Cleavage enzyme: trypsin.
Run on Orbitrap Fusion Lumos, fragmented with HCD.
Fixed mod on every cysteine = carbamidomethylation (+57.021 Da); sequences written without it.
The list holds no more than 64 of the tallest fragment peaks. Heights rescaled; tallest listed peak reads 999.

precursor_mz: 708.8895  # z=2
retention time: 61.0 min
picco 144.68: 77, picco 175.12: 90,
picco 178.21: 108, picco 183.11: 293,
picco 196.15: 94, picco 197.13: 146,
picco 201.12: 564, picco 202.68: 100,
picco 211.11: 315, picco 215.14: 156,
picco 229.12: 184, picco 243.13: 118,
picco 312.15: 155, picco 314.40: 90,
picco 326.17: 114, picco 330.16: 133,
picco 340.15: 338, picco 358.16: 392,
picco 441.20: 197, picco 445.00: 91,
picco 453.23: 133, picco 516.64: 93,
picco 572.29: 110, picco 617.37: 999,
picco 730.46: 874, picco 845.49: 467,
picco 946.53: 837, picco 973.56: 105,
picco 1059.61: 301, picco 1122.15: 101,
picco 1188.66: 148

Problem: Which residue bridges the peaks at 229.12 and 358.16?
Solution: That is a gap of 129.04, so it matches glutamate (E) (residue mass 129.04).

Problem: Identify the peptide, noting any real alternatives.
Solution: {"EVEITDLPVFVR": "almost certain, 99%"}

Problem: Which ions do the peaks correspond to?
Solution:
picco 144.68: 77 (?), picco 175.12: 90 (y1),
picco 178.21: 108 (?), picco 183.11: 293 (?),
picco 196.15: 94 (?), picco 197.13: 146 (int(PV)),
picco 201.12: 564 (a2), picco 202.68: 100 (?),
picco 211.11: 315 (b2-H2O), picco 215.14: 156 (int(IT)),
picco 229.12: 184 (b2), picco 243.13: 118 (int(EI)),
picco 312.15: 155 (?), picco 314.40: 90 (?),
picco 326.17: 114 (int(DLP)), picco 330.16: 133 (a3),
picco 340.15: 338 (b3-H2O), picco 358.16: 392 (b3),
picco 441.20: 197 (?), picco 445.00: 91 (?),
picco 453.23: 133 (b4-H2O), picco 516.64: 93 (?),
picco 572.29: 110 (b5), picco 617.37: 999 (y5),
picco 730.46: 874 (y6), picco 845.49: 467 (y7),
picco 946.53: 837 (y8), picco 973.56: 105 (?),
picco 1059.61: 301 (y9), picco 1122.15: 101 (?),
picco 1188.66: 148 (y10)

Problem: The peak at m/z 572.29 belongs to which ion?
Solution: m/z 572.29, ion b5, the first 5 residues (EVEIT), charge 1+.

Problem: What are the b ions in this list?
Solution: b2, b3 and b5.

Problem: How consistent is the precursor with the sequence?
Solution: -1.1 ppm, based on a calculated m/z of 708.8903.

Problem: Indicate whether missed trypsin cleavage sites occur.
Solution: It has none.